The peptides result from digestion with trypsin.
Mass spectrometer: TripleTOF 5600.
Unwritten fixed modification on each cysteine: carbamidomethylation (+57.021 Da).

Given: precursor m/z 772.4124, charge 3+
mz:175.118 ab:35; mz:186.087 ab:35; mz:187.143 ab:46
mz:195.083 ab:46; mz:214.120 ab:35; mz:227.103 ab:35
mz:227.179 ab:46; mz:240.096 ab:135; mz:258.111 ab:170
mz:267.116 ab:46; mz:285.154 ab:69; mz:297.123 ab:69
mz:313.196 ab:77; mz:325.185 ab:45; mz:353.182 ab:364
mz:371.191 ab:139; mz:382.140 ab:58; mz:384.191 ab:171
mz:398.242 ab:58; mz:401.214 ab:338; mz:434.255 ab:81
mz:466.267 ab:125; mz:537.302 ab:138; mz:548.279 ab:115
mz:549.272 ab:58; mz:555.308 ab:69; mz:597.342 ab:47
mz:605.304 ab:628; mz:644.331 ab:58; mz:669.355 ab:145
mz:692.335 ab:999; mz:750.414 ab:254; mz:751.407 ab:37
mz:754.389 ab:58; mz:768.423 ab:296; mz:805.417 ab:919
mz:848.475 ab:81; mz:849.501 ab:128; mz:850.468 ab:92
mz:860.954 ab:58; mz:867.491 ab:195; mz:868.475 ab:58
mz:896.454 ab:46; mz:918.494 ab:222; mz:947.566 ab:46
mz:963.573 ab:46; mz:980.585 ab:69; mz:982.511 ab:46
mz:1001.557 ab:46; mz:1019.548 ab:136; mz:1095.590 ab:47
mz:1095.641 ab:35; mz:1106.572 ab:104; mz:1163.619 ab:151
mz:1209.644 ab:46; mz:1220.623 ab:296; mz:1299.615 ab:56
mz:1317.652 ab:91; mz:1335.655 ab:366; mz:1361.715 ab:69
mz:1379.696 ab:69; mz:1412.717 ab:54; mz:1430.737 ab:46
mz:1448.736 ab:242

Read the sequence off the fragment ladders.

Charge 3+ and m/z 772.4124 put the neutral mass of the precursor at 2314.215 Da.

y-ion ladder, read starting at the C-terminus, from H2O plus a proton (19.018):
y1 175.118: +156.100 = R
y3 401.214: +226.096 = tentatively E + P, order unknown
y4 548.279: +147.065 = F
y5 605.304: +57.025 = G
y6 692.335: +87.031 = S
y7 805.417: +113.082 = L/I
y8 918.494: +113.077 = L/I
y9 1019.548: +101.054 = T
y10 1106.572: +87.024 = S
y(n) 1220.623: +114.051 = tentatively N, or G + G
y(n) 1335.655: +115.032 = D
y(n) 1448.736: +113.081 = L/I
From: last y ion; to: whole peptide (MH+); difference: 866.49 = a gap, left open

b series | from N-terminus | start H+ (1.007):
b2 258.111: +257.104 = tentatively A + W, or E + Q, order unknown
b3 371.191: +113.080 = L/I
b5 555.308: +184.117 = tentatively A + L/I, order unknown
b6 669.355: +114.047 = N
b7 768.423: +99.068 = V
b8 867.491: +99.068 = V
b(n) 1209.644: +342.153 = a gap, left open

Reading, N- to C-terminus: {257.104}L{184.117}NVVLD{114.051}STLLSGF{226.096}R (unresolved stretches are given as masses). Leu and Ile weigh the same, so both are written L.

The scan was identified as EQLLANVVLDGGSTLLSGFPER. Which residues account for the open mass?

257.104 Da is EQ, whose residues add up to 257.101.
184.117 Da is LA, whose residues add up to 184.121.
114.051 Da is GG, whose residues add up to 114.043.
226.096 Da is PE, whose residues add up to 226.095.
Total: 2314.217 Da calculated, 2314.215 Da from the precursor.

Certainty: 99%
Ion assignments:
175.118  y_1
186.087  int. AN
214.120  int. NV
227.103  int. PE
240.096  b_2-H2O
258.111  b_2
285.154  int. ANV
353.182  b_3-H2O
371.191  b_3
384.191  y_3-NH3
401.214  y_3
466.267  b_4-H2O
537.302  b_5-H2O
548.279  y_4
555.308  b_5
605.304  y_5
669.355  b_6
692.335  y_6
750.414  b_7-H2O
768.423  b_7
805.417  y_7
850.468  b_8-NH3
867.491  b_8
918.494  y_8
1019.548  y_9
1106.572  y_10
1209.644  b_12
1220.623  y_12
1317.652  y_13-H2O
1335.655  y_13
1430.737  y_14-H2O
1448.736  y_14